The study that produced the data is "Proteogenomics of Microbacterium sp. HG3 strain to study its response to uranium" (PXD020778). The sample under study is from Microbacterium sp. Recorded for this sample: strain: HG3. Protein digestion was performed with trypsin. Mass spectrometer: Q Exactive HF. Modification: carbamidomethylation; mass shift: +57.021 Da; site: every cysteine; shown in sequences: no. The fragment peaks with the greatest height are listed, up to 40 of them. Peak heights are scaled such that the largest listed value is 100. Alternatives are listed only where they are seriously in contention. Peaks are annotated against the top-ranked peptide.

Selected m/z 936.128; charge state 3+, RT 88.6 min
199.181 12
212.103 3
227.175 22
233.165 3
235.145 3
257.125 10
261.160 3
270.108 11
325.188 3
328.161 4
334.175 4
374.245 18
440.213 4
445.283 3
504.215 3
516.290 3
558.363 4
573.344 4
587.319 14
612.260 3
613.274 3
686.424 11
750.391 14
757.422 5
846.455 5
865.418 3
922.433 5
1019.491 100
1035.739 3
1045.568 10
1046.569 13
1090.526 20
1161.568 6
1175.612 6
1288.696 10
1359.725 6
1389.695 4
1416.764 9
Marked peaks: [(1019.491, "y10"), (227.175, "b2"), (1090.526, "y11"), (374.245, "b3"), (587.319, "y6"), (750.391, "y7"), (199.181, "a2"), (686.424, "b7"), (270.108, "int(PGD)"), (1161.568, "y12"), (922.433, "y9"), (846.455, "b8"), (440.213, "int(PLND)"), (558.363, "b5"), (516.290, "y5"), (325.188, "int(PLN)"), (233.165, "int(IF-28)"), (261.160, "int(IF)"), (612.260, "int(PLNDDG)"), (865.418, "y8"), (445.283, "int(IFLA)")]
Sequence: LIFLAGACPLNDDGSTAAPGDYAAQAAR
Estimated probability: 90%
Other possibilities: none
PTMs: only the fixed ones; Bond coverage: 13 of 27; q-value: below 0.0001; Neutral mass: 2805.362 Da; Order taken from the database: L4-A5, G6-A7, P9-T16, A24-R28